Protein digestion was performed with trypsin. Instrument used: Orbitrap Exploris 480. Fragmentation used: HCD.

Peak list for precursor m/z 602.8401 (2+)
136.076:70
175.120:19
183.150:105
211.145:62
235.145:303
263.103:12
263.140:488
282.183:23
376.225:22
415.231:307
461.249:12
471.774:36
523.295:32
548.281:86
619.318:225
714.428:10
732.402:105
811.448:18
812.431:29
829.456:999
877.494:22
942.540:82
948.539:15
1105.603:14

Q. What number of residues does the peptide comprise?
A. 11 residues long.

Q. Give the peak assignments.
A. y1 at 175.120, y4 at 461.249, y5 at 548.281, y6 at 619.318, y7 at 732.402, y8 at 829.456, y8^2+ at 415.231, y9 at 942.540, y9^2+ at 471.774, y10 at 1105.603, b2 at 263.140, b3 at 376.225, y8-H2O at 811.448, y8-NH3 at 812.431, a2 at 235.145, int. IP-CO at 183.150, int. IP at 211.145, int. PLA at 282.183, Y immonium at 136.076

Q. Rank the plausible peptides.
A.
1) VYIPLASTANR [confident]